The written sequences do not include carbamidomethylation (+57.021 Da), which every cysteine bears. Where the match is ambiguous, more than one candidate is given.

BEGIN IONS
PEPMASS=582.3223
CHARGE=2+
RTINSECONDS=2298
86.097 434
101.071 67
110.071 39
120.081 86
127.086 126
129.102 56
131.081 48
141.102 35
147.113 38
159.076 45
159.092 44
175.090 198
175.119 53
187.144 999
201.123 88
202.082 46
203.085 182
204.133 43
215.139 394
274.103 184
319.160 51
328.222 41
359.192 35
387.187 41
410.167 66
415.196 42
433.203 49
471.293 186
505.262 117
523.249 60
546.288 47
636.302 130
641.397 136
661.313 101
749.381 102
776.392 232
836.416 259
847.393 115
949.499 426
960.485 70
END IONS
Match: TILSLMTQEK
Assignment confidence: confident
Mods: none | Monoisotopic mass: 1162.6268 Da | Precursor mass error: +2.8 ppm | Matched intensity: 58% | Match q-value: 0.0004 | Protein match: ATP-citrate synthase (NEZAVI_LOCUS9410, A0A9P0HD35) | Residues: 321-330 | Organism: Nezara viridula | Order not shown by the fragments: T1-I2, T7-E9
Assignments: 86.10 is immonium L/I, 101.07 is immonium Q, 129.10 is y1-H2O, 147.11 is y1, 187.14 is a2, 201.12 is internal LS, 215.14 is b2, 328.22 is b3, 387.19 is y3-NH3, 505.26 is y4, 636.30 is y5, 749.38 is y6, 836.42 is y7, 949.50 is y8
Looks chimeric with: AMLWDLNDGK (2+, m/z 581.78): 203.09 is b2, 204.13 is y2, 319.16 is y3, 433.20 is y4, 546.29 is y5, 661.31 is y6, 847.39 is y7

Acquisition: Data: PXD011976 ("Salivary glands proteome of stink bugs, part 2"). The sample analysed here came from Nezara viridula. Sample conditions: material: salivary glands; sex and stage: mature female; extract: soluble protein extract, trypsin digest. Protease for the digest: trypsin. The experiment used Q Exactive Plus as its mass spectrometer.